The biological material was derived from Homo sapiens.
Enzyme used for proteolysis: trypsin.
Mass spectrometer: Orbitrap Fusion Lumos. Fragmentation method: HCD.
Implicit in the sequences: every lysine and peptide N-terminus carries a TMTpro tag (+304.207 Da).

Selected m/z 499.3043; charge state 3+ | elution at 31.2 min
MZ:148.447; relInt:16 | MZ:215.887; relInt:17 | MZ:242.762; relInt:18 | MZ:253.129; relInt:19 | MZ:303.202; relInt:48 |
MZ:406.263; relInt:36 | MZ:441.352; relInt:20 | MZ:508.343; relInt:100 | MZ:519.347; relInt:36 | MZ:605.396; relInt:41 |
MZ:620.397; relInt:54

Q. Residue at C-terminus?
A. Lysine (K)

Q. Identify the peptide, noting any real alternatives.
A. TLTPSSPGK
P(correct): 0.99

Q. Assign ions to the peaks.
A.
* 508.343 = y2
* 605.396 = y3
* 303.202 = y3^2
* 406.263 = b1
* 519.347 = b2
* 620.397 = b3

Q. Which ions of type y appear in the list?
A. y2 and y3.

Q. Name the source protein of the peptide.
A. Pyrroline-5-carboxylate reductase 2 (PYCR2, Q96C36), residues 299 to 307.